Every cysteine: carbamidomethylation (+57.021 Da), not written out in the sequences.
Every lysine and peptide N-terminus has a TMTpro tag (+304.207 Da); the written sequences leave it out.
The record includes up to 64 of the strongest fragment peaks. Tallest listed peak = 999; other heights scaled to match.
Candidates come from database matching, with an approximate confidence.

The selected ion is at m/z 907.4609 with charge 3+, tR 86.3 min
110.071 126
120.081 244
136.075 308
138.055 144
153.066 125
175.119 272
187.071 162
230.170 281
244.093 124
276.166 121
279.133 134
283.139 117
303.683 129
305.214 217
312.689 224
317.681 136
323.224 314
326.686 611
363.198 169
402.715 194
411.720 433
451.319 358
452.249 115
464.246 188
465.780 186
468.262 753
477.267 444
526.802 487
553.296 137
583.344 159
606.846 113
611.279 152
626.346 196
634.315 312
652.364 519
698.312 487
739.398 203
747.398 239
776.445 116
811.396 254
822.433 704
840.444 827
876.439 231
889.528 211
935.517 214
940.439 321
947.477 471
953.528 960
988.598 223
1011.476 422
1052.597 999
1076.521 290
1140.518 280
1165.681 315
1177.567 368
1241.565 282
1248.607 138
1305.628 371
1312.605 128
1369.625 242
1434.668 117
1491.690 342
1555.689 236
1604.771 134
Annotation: 175.12 (y1), 276.17 (y2), 363.20 (y3), 464.25 (y4), 611.28 (y5), 698.31 (y6), 811.40 (y7), 940.44 (y8), 1011.48 (y9), 1140.52 (y10), 1241.57 (y11), 1312.61 (y12), 1369.63 (y13), 1555.69 (y15), 452.25 (b1), 553.30 (b2), 652.36 (b3), 739.40 (b4), 840.44 (b5), 953.53 (b6), 1052.60 (b7), 1165.68 (b8), 634.32 (y6-CH4SO), 747.40 (y7-CH4SO), 876.44 (y8-CH4SO), 947.48 (y9-CH4SO), 1076.52 (y10-CH4SO), 1177.57 (y11-CH4SO), 1248.61 (y12-CH4SO), 1305.63 (y13-CH4SO), 1434.67 (y14-CH4SO), 1491.69 (y15-CH4SO), 1604.77 (y16-CH4SO), 776.45 (b5-CH4SO), 822.43 (b5-H2O), 889.53 (b6-CH4SO), 935.52 (b6-H2O), 988.60 (b7-CH4SO), 187.07 (internal GE), 244.09 (internal GEG), 305.21 (tag ion)
Likeliest peptide: M(+15.99)TVSTLVLGEGATEAEISM(+15.99)TSTR
Posterior probability: 99%
PTMs: oxidation on M1 and oxidation on M19
Theoretical neutral mass: 2719.3581 Da
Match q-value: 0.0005
Protein: Protein AMBP (AMBP, P02760)
Location: 63-85
Order taken from the database: G9-E10

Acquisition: The analysed material came from Homo sapiens. The proteins underwent trypsin digestion. The mass spectrometer used was Orbitrap Exploris 480, with HCD as the fragmentation method.